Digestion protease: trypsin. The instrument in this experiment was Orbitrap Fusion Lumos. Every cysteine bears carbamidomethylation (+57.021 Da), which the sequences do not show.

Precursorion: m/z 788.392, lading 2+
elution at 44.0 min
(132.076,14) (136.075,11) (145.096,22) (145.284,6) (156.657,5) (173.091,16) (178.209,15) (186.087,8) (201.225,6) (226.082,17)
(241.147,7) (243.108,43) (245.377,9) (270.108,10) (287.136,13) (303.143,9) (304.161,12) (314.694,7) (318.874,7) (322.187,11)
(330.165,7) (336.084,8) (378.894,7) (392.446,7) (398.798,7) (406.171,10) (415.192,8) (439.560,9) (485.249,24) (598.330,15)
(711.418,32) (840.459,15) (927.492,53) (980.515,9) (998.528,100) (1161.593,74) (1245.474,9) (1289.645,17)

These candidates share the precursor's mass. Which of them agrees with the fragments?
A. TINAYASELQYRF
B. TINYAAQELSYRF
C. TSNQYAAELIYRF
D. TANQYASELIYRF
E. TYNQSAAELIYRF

D, namely TANQYASELIYRF.

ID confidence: confident, 99%
Ions assigned: 136.075 Imm-Y; 145.096 a2; 173.091 b2; 186.087 internal AN; 243.108 internal NQ; 270.108 b3-17; 287.136 b3; 322.187 y2; 330.165 internal SEL; 406.171 internal NQY; 415.192 b4; 485.249 y3; 598.330 y4; 711.418 y5; 840.459 y6; 927.492 y7; 980.515 y8-18; 998.528 y8; 1161.593 y9; 1289.645 y10